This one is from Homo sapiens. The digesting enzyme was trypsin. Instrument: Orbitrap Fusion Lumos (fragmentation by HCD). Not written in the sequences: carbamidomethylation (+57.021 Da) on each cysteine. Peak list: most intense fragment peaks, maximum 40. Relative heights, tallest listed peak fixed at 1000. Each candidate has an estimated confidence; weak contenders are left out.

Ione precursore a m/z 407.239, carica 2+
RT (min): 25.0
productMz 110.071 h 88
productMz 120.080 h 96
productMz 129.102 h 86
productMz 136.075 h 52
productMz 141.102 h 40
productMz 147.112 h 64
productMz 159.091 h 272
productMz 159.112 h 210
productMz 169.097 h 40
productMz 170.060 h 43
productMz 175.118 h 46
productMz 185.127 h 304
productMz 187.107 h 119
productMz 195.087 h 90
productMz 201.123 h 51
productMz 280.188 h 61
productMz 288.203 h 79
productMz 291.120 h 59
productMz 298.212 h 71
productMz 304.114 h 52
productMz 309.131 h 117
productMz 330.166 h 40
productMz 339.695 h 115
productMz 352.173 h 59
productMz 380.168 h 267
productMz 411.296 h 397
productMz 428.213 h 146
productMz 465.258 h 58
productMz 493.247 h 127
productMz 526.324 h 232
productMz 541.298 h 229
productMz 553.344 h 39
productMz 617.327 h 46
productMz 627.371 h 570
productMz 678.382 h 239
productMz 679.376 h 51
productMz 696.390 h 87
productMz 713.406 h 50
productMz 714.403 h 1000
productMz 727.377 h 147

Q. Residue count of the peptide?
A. A total of 7 residues.

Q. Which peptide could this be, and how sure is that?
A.
1. VSTDLLR(+10.01) (0.99)

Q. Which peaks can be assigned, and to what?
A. a2 159.11, b2-H2O 169.10, y1 185.13, b2 187.11, y2 298.21, internal-STD 304.11, internal-TDL 330.17, y3 411.30, y4 526.32, y5 627.37, y6-H2O 696.39, y6 714.40